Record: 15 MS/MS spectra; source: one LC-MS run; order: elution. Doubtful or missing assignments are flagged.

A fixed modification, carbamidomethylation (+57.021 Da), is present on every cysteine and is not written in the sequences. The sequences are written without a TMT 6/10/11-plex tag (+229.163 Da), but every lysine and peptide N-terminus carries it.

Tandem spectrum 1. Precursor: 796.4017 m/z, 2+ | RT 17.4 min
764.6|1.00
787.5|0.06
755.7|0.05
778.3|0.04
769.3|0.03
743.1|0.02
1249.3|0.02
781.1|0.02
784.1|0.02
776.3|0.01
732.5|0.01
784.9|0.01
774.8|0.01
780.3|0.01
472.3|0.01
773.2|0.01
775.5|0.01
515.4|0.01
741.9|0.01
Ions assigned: y7 = 743.1
Candidate: IEETM(ox)NQASPAR - 0.90
From protein: Calcium-dependent secretion activator 2 (CADPS2, Q86UW7); Taxon: Homo sapiens; Precursor neutral mass: 1590.789 Da; Residues whose order the peaks leave open: I1-M5, N6-R12

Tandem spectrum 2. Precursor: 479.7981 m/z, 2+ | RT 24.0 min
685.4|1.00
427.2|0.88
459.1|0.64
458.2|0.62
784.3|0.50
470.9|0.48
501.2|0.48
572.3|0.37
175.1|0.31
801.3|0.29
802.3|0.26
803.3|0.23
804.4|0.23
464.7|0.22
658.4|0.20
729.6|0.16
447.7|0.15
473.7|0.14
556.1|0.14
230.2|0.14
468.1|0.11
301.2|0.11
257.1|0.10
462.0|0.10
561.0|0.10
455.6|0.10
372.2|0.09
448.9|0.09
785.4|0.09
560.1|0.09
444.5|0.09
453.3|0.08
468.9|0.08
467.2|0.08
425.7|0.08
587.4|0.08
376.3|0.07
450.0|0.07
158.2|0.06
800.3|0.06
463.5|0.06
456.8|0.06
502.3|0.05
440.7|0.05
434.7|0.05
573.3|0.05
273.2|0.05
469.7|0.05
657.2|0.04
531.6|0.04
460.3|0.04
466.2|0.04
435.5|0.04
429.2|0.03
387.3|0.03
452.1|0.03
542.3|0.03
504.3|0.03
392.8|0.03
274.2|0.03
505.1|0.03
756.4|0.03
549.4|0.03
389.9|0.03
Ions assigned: y1 = 175.1, y2 = 274.2, y3 = 387.3, y4 = 458.2, y5 = 587.4, y6 = 658.4, b1 = 301.2, b2 = 372.2, b3 = 501.2, b4 = 572.3, b5 = 685.4, y2-NH3 = 257.1, a1 = 273.2, a6 = 756.4, prec-H2O^2 = 470.9, b3 13C = 502.3, b4 13C = 573.3
Candidate: AAEALVR - 0.99
From protein: Laminin subunit alpha-1 (LAMA1, P25391); Taxon: Homo sapiens; Precursor neutral mass: 957.582 Da; Residues whose order the peaks leave open: none

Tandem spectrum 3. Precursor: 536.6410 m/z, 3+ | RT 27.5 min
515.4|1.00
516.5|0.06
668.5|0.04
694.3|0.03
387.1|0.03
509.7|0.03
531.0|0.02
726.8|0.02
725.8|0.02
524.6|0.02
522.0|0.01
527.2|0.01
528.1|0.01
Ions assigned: prec-H2O^3 = 531.0
Candidate: KGM(ox)VAAWSQR - 0.60; or none of these - 0.40
Precursor neutral mass: 1606.901 Da

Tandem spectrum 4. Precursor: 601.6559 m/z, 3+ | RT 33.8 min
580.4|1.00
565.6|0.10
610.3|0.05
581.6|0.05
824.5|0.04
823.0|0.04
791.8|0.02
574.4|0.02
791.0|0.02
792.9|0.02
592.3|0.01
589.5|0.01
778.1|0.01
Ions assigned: y3 = 610.3
Candidate: TYM(ox)RPSPDFSK - 0.60; or none of these - 0.40
Precursor neutral mass: 1801.946 Da

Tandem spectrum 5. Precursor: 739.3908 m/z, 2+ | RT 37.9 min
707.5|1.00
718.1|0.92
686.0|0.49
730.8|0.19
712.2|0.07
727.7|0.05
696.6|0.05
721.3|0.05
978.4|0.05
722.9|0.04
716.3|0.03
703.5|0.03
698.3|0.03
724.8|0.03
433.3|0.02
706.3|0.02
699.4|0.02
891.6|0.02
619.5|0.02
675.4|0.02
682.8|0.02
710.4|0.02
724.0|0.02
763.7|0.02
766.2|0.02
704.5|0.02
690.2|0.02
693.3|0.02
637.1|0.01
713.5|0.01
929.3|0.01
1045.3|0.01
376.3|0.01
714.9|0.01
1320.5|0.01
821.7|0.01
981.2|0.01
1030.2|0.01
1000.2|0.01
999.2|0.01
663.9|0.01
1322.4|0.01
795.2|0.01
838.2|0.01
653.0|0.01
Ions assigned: y2 = 433.3, y4 = 619.5, b4 = 712.2
Candidate: TM(ox)AYFGEGK - 0.90
From protein: Neurotrypsin (PRSS12, P56730); Taxon: Homo sapiens; Precursor neutral mass: 1476.767 Da; Residues whose order the peaks leave open: T1-Y4, G6-E7, G8-K9

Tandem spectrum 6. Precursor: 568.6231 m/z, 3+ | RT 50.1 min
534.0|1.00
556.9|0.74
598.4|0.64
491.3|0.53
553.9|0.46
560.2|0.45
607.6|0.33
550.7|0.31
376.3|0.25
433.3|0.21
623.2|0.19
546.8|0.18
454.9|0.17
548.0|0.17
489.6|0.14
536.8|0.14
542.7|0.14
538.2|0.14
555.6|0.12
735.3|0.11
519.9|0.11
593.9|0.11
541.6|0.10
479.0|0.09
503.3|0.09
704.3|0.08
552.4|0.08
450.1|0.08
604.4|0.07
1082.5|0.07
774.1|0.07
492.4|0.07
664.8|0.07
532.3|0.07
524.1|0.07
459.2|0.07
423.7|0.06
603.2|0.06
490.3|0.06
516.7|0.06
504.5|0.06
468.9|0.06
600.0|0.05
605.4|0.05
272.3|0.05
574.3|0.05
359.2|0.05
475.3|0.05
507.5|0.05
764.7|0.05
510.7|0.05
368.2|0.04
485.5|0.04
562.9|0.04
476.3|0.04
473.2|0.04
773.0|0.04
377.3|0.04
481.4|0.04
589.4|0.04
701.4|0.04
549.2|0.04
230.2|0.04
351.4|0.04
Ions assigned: y1 = 376.3, y2 = 491.3, y3 = 604.4, y6^2 = 485.5, b3 = 549.2, b5 = 735.3, b5^2 = 368.2, b7^2 = 507.5, b8^2 = 550.7, b9^2 = 607.6, y2-H2O = 473.2, b8-H2O = 1082.5, b9-H2O^2 = 598.4, y1 13C = 377.3, y2 13C = 492.4
Candidate: DGM(ox)SVYDSLDK - 0.90
From protein: Serine/threonine-protein kinase A-Raf (ARAF, P10398); Taxon: Homo sapiens; Precursor neutral mass: 1702.847 Da; Residues whose order the peaks leave open: D1-M3, S4-V5, Y6-D7

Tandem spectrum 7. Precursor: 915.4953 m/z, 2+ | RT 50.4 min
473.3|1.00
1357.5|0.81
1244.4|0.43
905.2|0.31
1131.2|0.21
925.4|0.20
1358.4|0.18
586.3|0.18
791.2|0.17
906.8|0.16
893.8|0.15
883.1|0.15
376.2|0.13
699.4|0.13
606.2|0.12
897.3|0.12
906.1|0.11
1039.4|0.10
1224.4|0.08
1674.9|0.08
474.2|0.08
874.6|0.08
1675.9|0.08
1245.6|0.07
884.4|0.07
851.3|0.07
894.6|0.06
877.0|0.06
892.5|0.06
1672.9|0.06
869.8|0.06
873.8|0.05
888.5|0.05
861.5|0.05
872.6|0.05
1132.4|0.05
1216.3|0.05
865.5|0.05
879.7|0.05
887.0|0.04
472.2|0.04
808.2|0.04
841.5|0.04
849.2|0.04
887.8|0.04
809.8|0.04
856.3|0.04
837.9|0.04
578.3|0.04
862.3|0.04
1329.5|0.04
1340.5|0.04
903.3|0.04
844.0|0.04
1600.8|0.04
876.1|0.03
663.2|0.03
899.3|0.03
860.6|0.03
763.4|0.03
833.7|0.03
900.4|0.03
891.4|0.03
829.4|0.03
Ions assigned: y1 = 376.2, y2 = 473.3, y3 = 586.3, y4 = 699.4, y6 = 925.4, y7 = 1039.4, y9 = 1224.4, b3 = 606.2, b4 = 663.2, b5 = 791.2, b6 = 905.2, b8 = 1131.2, b9 = 1244.4, b10 = 1357.5, b10-NH3 = 1340.5, a3 = 578.3, a10 = 1329.5, y2 13C = 474.2, b6 13C = 906.1, b8 13C = 1132.4, b10 13C = 1358.4
Candidate: SCEGQNPELLPK - 0.99
From protein: Anillin (ANLN, Q9NQW6); Taxon: Homo sapiens; Precursor neutral mass: 1828.976 Da; Residues whose order the peaks leave open: S1-E3, P7-E8

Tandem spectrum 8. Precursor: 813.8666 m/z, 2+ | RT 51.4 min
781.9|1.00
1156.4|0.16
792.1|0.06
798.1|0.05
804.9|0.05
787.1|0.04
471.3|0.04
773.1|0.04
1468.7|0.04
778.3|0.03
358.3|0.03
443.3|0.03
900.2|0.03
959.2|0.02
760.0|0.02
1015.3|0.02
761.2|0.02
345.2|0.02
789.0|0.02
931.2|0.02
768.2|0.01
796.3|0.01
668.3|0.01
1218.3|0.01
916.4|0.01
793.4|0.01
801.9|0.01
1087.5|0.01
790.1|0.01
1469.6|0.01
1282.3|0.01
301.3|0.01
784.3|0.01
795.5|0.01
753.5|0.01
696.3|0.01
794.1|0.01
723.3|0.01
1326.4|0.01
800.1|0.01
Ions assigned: b6 = 900.2, prec-H2O^2 = 804.9
Candidate: DFGFGM(ox)TCQYR - 0.90
Precursor neutral mass: 1625.719 Da; Residues whose order the peaks leave open: D1-M6, T7-R11

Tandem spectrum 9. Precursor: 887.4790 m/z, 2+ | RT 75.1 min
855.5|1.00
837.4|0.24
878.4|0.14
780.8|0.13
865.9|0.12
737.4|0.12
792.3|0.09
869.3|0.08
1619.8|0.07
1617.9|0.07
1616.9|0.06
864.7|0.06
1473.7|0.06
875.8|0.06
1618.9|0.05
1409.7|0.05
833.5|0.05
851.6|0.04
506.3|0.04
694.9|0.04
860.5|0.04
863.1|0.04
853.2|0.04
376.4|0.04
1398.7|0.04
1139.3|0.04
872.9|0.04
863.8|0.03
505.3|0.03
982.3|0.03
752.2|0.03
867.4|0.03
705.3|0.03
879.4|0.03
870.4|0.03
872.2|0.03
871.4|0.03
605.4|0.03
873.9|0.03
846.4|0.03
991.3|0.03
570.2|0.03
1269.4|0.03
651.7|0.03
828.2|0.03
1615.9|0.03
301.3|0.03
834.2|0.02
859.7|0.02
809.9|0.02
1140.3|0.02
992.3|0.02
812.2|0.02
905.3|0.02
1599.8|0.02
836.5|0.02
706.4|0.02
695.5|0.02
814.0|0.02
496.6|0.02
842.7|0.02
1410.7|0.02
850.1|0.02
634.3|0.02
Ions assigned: y7 = 792.3, y8 = 905.3, y14 = 1473.7, y14^2 = 737.4, b1 = 301.3, b7 = 869.3, b8 = 982.3, b14 = 1599.8, prec-H2O^2 = 878.4, b7 13C = 870.4
Candidate: APGGPM(ox)LLPQTYGAR - 0.90
From protein: Spliceosome associated factor 3, U4/U6 recycling protein (SART3, Q15020); Taxon: Homo sapiens; Precursor neutral mass: 1772.943 Da; Residues whose order the peaks leave open: P2-L7, P9-A14

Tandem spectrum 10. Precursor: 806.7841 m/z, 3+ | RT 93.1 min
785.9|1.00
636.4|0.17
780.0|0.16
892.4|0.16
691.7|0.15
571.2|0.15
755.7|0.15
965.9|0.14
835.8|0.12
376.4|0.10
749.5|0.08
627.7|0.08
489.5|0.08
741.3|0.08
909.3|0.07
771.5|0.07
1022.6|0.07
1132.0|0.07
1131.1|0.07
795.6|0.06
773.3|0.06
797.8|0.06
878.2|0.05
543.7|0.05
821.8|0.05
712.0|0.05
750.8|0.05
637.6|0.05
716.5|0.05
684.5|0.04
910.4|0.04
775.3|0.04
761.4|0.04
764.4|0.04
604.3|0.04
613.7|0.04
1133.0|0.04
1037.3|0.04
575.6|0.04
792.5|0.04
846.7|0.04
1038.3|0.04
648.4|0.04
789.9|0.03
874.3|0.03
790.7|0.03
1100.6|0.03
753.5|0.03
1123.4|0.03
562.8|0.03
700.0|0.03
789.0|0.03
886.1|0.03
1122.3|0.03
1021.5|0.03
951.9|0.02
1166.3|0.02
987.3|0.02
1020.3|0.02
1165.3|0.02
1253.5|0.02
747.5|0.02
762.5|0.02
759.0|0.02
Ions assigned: y1 = 376.4, y2 = 489.5, y3 = 636.4, y4 = 749.5, b10^2 = 627.7, b11^2 = 691.7, b12^2 = 755.7, b13^2 = 835.8, b15^2 = 965.9, b3 or b9^2 = 571.2, b14^2 or y5-NH3 = 892.4
Candidate: QRGPEAASNIQQCLFLK - 0.99
From protein: E3 ubiquitin-protein ligase TRIM32 (TRIM32, Q13049); Taxon: Homo sapiens; Precursor neutral mass: 2417.330 Da; Residues whose order the peaks leave open: Q1-I10

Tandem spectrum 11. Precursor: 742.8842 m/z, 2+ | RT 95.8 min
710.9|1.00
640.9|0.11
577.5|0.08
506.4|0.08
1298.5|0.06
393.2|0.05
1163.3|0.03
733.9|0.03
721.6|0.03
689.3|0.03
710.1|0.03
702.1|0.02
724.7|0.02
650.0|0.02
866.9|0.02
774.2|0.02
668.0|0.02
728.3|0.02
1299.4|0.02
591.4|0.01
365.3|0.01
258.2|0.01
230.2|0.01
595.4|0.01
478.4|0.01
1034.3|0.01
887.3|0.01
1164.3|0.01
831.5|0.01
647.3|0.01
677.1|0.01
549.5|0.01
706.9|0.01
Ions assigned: y5 = 710.9, b5 = 774.2, b6 = 887.3, b8 = 1163.3, prec-H2O^2 = 733.9, b8 13C = 1164.3
Candidate: SSIQELFEM(ox)R - 0.85; or none of these - 0.15
From protein: Microtubule-associated protein 2 (MAP2, P11137); Taxon: Homo sapiens; Precursor neutral mass: 1483.754 Da; Residues whose order the peaks leave open: S1-E5, F7-E8, M9-R10

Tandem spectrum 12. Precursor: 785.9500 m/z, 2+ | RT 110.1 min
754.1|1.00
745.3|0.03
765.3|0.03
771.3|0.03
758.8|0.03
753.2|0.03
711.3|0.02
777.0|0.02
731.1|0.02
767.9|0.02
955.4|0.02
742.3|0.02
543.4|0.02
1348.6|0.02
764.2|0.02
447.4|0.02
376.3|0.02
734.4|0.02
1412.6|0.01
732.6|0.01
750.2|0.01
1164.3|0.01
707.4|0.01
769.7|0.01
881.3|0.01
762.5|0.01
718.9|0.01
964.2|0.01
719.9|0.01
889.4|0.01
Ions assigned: y1 = 376.3, prec-H2O^2 = 777.0
Candidate: LAEM(ox)FSSLAK - 0.90
From protein: BTB/POZ domain-containing protein KCTD14 (KCTD14, Q9BQ13); Taxon: Homo sapiens; Precursor neutral mass: 1569.885 Da; Residues whose order the peaks leave open: L1-A9

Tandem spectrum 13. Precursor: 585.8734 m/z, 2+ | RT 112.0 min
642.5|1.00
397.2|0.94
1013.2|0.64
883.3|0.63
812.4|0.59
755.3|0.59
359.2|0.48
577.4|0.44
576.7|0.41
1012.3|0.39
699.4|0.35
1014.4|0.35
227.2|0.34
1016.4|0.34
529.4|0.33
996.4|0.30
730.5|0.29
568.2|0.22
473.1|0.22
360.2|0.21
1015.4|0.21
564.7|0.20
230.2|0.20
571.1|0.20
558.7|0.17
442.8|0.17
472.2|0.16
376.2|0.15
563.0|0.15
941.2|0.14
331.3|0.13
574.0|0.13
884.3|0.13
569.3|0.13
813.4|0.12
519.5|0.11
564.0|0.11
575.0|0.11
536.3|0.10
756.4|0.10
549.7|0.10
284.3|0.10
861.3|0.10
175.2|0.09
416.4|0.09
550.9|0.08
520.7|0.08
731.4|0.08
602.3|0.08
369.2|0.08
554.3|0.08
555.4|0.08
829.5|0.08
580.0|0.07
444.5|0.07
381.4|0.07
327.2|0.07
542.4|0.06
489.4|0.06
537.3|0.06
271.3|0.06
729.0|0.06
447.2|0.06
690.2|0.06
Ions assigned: y1 = 175.2, y3 = 416.4, y4 = 529.4, y5 = 642.5, y6 = 699.4, y7 = 812.4, b1 = 359.2, b2 = 472.2, b5 = 755.3, b6 = 883.3, y2-NH3 = 271.3, a1 = 331.3, prec-H2O^2 = 576.7, b5 13C = 756.4, y7 13C = 813.4, b6 13C = 884.3
Candidate: ELGLLQLR - 0.99
From protein: Tetratricopeptide repeat protein 39B (TTC39B, Q5VTQ0); Taxon: Homo sapiens; Precursor neutral mass: 1169.732 Da; Residues whose order the peaks leave open: none

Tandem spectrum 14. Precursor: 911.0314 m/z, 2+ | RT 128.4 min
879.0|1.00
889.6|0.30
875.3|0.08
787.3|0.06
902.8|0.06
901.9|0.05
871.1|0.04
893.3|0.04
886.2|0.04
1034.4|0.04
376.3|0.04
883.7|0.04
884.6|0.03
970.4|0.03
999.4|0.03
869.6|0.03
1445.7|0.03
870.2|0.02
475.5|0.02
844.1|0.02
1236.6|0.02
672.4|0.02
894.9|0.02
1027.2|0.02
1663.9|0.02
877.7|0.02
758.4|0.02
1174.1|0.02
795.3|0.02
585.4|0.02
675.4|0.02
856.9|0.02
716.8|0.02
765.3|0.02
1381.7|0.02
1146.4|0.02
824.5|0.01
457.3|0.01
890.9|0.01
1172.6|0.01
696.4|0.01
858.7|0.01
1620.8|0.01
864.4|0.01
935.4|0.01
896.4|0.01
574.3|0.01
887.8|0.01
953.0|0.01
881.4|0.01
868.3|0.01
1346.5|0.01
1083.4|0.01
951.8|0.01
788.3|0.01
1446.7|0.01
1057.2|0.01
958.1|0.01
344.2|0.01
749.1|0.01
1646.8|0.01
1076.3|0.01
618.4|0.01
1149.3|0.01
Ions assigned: y1 = 376.3, y2 = 475.5, y7 = 1034.4, y9 = 1236.6, b4 = 672.4, b5 = 787.3, b6 = 886.2, b7 = 999.4, b11 = 1445.7, b6-NH3 = 869.6, prec-H2O^2 = 901.9, b5 13C = 788.3, b11 13C = 1446.7
Candidate: NLQSDVLM(ox)TVVK - 0.99
From protein: ATP-dependent DNA/RNA helicase DHX36 (DHX36, Q9H2U1); Taxon: Homo sapiens; Precursor neutral mass: 1820.048 Da; Residues whose order the peaks leave open: N1-Q3, M8-V10

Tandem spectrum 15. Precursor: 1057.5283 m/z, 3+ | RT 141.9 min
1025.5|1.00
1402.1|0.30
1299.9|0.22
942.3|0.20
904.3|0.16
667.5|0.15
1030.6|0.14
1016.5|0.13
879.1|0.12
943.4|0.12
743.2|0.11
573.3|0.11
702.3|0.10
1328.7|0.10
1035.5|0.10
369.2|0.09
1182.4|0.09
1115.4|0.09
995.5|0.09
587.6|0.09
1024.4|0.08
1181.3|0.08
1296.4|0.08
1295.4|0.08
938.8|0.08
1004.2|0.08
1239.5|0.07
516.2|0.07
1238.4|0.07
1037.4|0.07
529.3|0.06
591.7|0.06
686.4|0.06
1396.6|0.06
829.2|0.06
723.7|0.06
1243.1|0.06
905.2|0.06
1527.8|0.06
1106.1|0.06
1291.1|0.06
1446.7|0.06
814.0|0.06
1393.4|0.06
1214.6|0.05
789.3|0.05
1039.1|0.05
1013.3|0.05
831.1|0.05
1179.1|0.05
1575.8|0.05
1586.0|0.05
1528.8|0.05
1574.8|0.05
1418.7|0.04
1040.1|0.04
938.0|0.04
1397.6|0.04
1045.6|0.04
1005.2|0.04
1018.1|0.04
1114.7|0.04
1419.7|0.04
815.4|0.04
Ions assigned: y3 = 369.2, y5 = 573.3, y6 = 686.4, y7 = 743.2, y10 = 942.3, y11 = 1013.3, y13 = 1181.3, y14 = 1238.4, y15 = 1295.4, y16 = 1396.6, b5 = 702.3, b6 = 789.3, b7 = 904.3, b11^2 = 667.5, b12 = 1446.7, b13 = 1574.8, b18^2 = 995.5, b21^2 = 1115.4, b23^2 = 1179.1, b24^2 = 1214.6, b25^2 = 1243.1, b26^2 = 1299.9, b28^2 = 1402.1, y25-H2O^2 = 1182.4, b15-H2O^2 = 879.1, b21-H2O^2 = 1106.1, b19-H2O^2 or b19-NH3^2 = 1035.5, b7 13C = 905.2, y10 13C = 943.4, y15 13C = 1296.4, y16 13C = 1397.6, b13 13C = 1575.8
Candidate: SQASVSDPM(ox)NALQSLTGGPAAGAAGIGM(ox)PPR - 0.99
From protein: Mediator of RNA polymerase II transcription subunit 15 (MED15, Q96RN5); Taxon: Homo sapiens; Precursor neutral mass: 3169.563 Da; Residues whose order the peaks leave open: S1-V5, P8-A11, S14-L15, P19-A20, G22-A23, G27-M28, P29-R31

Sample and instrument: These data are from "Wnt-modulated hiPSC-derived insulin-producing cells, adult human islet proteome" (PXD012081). The sample analysed here came from Homo sapiens. Recorded for this sample: run type: fraction series; material: hiPSC-derived pancreatic endocrine cells and adult pancreatic islets (mixed in TMT pool); extract: basic pH reversed-phase peptide fraction. The enzyme used for digestion was trypsin. Fragmentation: CID; instrument: Orbitrap Fusion. Fragments were measured at unit resolution, so match them within 0.5 m/z.